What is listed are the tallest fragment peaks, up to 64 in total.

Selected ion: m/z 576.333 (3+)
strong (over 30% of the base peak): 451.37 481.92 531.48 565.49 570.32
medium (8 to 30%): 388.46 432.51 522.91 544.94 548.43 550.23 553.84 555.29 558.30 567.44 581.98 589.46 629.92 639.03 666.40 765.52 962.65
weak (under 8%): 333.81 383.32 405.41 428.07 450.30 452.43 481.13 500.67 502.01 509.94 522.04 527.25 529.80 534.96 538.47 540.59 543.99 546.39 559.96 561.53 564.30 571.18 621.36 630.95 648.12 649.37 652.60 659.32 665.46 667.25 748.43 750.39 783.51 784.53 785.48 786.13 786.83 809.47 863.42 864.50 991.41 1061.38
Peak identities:
* 451.37 = y1+
* 565.49 = y2+
* 666.40 = y3+
* 765.52 = y4+
* 553.84 = y7++
* 621.36 = b4+
* 750.39 = b5+
* 863.42 = b6+
* 432.51 = b6++
* 962.65 = b7+
* 481.92 = b7++
* 531.48 = b8++
* 581.98 = b9++
* 639.03 = b10++
* 548.43 = y2-NH3+
* 649.37 = y3-NH3+
* 544.94 = y7-H2O++
* 629.92 = b10-H2O++
* 570.32 = precursor-H2O+++
* 452.43 = y1+ isotope
* 667.25 = y3+ isotope
Peptide call: [TMTpro]-N[Deamidated]GGSEIVVTNK[TMTpro]
Match probability: 95%
Modifications: a TMTpro tag on the N-terminus, deamidation on N1 and a TMTpro tag on K11
Chemical formula: C62[13C]14H129N15[15N]4O25
Explained intensity: 70%
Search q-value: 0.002
Source protein: E3 ubiquitin-protein ligase NEDD4 (NEDD4, P46934)
Species: Homo sapiens
Observed mass: 1725.977 Da
Residues whose order the peaks leave open: N1-S4

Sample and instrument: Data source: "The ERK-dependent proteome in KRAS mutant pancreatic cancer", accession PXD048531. Sample from Homo sapiens. Protein digestion was performed with trypsin. Peptides were fragmented with CID and the spectra were recorded on Orbitrap Fusion Lumos. Fragment m/z values are accurate only to about 0.5.